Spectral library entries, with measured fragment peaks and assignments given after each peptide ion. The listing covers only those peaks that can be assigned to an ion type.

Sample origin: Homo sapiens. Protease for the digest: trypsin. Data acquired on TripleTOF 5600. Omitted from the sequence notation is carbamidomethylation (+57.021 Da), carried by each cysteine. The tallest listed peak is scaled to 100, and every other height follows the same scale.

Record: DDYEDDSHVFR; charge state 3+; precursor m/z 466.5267
<pre>
203.065/46 [a2]
231.060/58 [b2]
322.185/52 [y2]
380.695/23 [y6^2]
389.844/22 [y9^3]
421.257/77 [y3]
438.207/72 [y7^2]
455.153/16 [internal DDSH]
493.728/90 [y8-H2O^2]
502.731/78 [y8^2]
541.283/25 [y4-NH3]
558.328/50 [y4]
584.249/30 [y9^2]
645.348/54 [y5]
760.385/60 [y6]
875.413/100 [y7]
1004.460/24 [y8]
</pre>
Chance of being right: 99%

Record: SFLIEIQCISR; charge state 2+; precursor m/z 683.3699
<pre>
86.097/100 [imm L/I]
175.119/24 [y1]
207.114/94 [a2]
235.109/91 [b2]
262.150/14 [y2]
348.194/56 [b3]
535.266/33 [y4]
663.331/59 [y5]
776.417/60 [y6]
905.440/45 [y7]
1018.534/61 [y8]
1131.617/19 [y9]
</pre>
Chance of being right: 99%

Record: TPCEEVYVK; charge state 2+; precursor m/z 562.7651
<pre>
84.081/6 [imm K-NH3]
129.103/9 [y1-H2O]
130.086/9 [y1-NH3]
133.045/6 [imm C(cam)]
136.077/12 [imm Y]
147.113/18 [y1]
171.113/13 [a2]
199.107/11 [b2]
230.096/8 [internal PC-CO]
235.146/4 [internal VY-CO]
246.182/18 [y2]
258.091/19 [internal PC]
262.085/6 [internal CE-CO]
263.136/4 [internal VY]
290.081/13 [internal CE]
358.163/7 [internal EEV]
359.137/5 [b3]
387.133/16 [internal PCE]
409.246/22 [y3]
419.125/26 [internal CEE]
463.719/14 [y7^2]
488.176/6 [b4]
508.305/8 [y4]
512.245/100 [y8^2]
516.179/20 [internal PCEE]
518.190/14 [internal CEEV]
553.761/8 [prec-H2O^2]
617.223/8 [b5]
637.352/15 [y5]
698.278/5 [b6-H2O]
716.287/14 [b6]
748.401/5 [y6-H2O]
766.405/26 [y6]
851.364/4 [a7]
861.347/6 [b7-H2O]
879.349/9 [b7]
926.445/47 [y7]
978.406/4 [b8]
1023.481/9 [y8]
</pre>
Chance of being right: 99%